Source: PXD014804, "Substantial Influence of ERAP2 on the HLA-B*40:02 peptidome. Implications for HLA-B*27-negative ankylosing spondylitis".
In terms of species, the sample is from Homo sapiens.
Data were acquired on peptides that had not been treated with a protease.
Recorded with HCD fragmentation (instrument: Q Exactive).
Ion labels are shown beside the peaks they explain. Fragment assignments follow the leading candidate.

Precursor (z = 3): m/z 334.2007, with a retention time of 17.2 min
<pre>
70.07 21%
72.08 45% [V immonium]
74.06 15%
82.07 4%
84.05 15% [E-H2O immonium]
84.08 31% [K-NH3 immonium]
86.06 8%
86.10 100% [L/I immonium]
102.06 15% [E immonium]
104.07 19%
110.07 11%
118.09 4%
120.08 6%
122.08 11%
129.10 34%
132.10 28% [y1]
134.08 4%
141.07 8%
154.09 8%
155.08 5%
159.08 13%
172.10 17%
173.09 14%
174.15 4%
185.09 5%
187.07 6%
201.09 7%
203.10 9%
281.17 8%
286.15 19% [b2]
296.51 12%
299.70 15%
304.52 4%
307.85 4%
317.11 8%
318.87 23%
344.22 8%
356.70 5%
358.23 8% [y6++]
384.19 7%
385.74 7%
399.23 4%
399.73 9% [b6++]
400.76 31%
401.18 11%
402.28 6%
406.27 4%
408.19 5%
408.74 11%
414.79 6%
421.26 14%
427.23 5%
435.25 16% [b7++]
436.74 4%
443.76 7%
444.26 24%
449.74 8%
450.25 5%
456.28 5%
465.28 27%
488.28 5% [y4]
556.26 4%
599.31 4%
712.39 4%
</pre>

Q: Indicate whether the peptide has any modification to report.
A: None.

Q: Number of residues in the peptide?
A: It has 8 residues.

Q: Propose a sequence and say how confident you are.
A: REVKREAL
ID confidence: 0.90

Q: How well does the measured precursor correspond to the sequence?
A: The calculated m/z is 334.2015, so the error is -2.3 ppm.

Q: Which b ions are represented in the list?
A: b2, b6 and b7.

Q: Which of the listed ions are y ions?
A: y1, y4 and y6.